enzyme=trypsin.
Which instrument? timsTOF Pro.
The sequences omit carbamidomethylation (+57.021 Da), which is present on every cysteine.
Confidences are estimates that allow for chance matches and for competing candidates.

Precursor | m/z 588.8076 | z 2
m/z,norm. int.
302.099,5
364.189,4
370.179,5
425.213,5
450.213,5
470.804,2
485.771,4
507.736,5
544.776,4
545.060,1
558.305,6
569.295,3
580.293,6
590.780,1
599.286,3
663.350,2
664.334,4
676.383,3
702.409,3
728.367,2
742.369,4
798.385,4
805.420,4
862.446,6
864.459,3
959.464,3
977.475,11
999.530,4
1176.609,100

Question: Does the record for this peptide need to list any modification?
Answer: No, none to report.

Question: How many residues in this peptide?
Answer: Its length is 11 residues.

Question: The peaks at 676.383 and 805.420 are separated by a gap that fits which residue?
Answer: The gap is 129.037, which matches glutamate (E), residue mass 129.043.

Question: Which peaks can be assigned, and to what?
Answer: y4 (450.213) | y6 +LI (676.383) | y7 +E (805.420) | y8 +G (862.446) | y9 +D (977.475) | y9-H2O (959.464) | y10-NH3++ (544.776) | prec-NH3++ (580.293) | prec (1176.609)

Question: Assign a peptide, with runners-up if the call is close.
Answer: {"AKDGELISSEK": 0.99}